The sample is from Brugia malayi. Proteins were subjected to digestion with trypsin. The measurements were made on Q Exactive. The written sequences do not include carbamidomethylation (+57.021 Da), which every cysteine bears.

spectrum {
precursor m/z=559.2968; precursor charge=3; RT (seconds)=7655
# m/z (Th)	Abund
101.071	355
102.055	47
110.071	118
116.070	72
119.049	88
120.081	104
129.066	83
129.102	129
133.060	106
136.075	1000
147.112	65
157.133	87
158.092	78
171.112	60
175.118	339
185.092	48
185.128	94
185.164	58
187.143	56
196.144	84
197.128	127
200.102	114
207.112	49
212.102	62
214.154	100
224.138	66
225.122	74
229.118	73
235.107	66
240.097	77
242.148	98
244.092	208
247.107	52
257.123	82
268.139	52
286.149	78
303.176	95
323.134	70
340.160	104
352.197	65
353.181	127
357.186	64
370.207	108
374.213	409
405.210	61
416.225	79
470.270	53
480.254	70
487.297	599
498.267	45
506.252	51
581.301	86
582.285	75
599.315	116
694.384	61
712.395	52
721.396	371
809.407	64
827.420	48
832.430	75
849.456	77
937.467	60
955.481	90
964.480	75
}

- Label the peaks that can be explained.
  136.075 is imm. Y, 487.297 is y4, 374.213 is y3, 721.396 is y6, 101.071 is a1, 175.118 is y1, 244.092 is internal-DQ, 353.181 is b3-NH3, 599.315 is b5, 200.102 is internal-AQ, 370.207 is b3, 214.154 is a2, 242.148 is b2, 303.176 is y2, 185.128 is internal-AL, 955.481 is b8, 157.133 is internal-AL-CO, 581.301 is b5-H2O, 257.123 is internal-QQ, 286.149 is y2-NH3, 158.092 is y1-NH3, 849.456 is y7, 582.285 is b5-NH3, 964.480 is y8, 832.430 is y7-NH3, 225.122 is b2-NH3, 229.118 is internal-LD, 480.254 is b4-H2O, 235.107 is internal-YA, 224.138 is b2-H2O, 352.197 is b3-H2O, 809.407 is b7-H2O, 357.186 is y3-NH3, 694.384 is b6-H2O, 937.467 is b8-H2O, 470.270 is y4-NH3, 712.395 is b6, 207.112 is internal-YA-CO, 827.420 is b7, 498.267 is b4

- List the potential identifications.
  QLQQTLDQYALAQR
Reliability: very strong, 99%
Other candidates: -

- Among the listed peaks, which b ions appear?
  b2, b3, b4, b5, b6, b7 and b8.

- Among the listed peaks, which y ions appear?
  y1, y2, y3, y4, y6, y7 and y8.

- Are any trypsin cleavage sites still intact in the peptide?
  It has none.